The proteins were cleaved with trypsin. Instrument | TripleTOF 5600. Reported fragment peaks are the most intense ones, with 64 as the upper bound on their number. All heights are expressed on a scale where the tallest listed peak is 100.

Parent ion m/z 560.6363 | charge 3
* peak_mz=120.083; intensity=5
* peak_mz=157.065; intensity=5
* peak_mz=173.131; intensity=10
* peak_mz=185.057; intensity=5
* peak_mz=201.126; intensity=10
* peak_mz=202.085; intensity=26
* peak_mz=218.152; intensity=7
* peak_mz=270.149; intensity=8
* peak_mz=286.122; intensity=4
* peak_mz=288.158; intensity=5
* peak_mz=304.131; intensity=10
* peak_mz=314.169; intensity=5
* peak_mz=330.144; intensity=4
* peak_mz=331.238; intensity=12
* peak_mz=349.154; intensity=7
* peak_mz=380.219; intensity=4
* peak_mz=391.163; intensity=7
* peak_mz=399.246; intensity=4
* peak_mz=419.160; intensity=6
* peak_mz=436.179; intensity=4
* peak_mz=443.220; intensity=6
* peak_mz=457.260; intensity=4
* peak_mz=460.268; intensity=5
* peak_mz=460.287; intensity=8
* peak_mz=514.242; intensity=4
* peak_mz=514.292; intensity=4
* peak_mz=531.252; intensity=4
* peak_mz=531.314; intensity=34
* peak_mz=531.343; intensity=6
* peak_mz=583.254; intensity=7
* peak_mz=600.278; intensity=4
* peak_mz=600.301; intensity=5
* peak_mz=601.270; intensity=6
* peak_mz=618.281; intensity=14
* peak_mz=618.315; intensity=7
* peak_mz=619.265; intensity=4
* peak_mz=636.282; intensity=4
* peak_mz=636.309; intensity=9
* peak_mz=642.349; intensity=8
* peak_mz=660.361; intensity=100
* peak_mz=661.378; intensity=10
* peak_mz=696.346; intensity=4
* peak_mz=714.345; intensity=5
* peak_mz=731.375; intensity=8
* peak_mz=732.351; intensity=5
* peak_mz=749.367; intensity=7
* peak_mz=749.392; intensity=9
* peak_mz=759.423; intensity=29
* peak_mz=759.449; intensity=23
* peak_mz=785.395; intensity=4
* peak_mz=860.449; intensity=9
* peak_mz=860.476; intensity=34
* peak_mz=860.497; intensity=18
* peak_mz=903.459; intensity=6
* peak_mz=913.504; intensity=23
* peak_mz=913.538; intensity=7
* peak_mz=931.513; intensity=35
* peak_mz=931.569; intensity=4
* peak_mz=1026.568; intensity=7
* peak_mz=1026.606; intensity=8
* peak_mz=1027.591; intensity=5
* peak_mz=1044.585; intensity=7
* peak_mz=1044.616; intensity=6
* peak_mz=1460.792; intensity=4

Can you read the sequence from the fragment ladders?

The precursor appears at m/z 560.6363 with charge 3+; its neutral mass is 1678.887 Da.

Stepping through the y ions from the C-terminus, beginning from water plus a proton (19.018):
y2 218.152: +199.134 = possibly A + K (order not shown)
y3 331.238: +113.086 = L/I
y4 460.268: +129.030 = E
y5 531.314: +71.046 = A
y6 660.361: +129.047 = E
y7 759.423: +99.062 = V
y8 860.476: +101.053 = T
y9 931.513: +71.037 = A
y10 1044.585: +113.072 = L/I
MH+ minus the last y ion: 635.31 = an unresolved gap

b series | from N-terminus | start H+ (1.007):
b2 202.085: +201.078 = possibly N + S (order not shown)
b3 349.154: +147.069 = F
b4 436.179: +87.025 = S
b6 636.309: +200.130 = possibly L/I + S, or T + V (order not shown)
b7 749.392: +113.083 = L/I

Reading, N- to C-terminus: (201.078 Da)FS(200.130 Da)LATVEAEL(199.134 Da) (unresolved stretches are given as masses). L stands for leucine or isoleucine, which have the same mass.

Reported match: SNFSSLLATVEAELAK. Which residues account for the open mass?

SN accounts for the 201.078 gap (calc. 201.075).
SL accounts for the 200.130 gap (calc. 200.116).
AK accounts for the 199.134 gap (calc. 199.132).
The peptide's calculated mass is 1678.878 Da.

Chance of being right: 0.99
Peak labels: y2 (218.152), y3 (331.238), y4 (460.268), y5 (531.314), y6 (660.361), y7 (759.423), y7++ (380.219), y8 (860.476), y9 (931.513), y10 (1044.585), b2 (202.085), b3 (349.154), b4 (436.179), b6 (636.309), b7 (749.392), y2-NH3 (201.126), y5-NH3 (514.292), y6-H2O (642.349), y9-H2O (913.504), y9-H2O++ (457.260), y10-H2O (1026.568), y10-NH3 (1027.591), y14-H2O (1460.792), b2-NH3 (185.057), b4-NH3 (419.160), b6-H2O (618.281), b6-NH3 (619.265), b7-H2O (731.375), b7-NH3 (732.351), b9-H2O (903.459), internal-SSL-H2O (270.149), internal-SSL (288.158), internal-AEL (314.169), internal-EAEL (443.220), immonium F (120.083)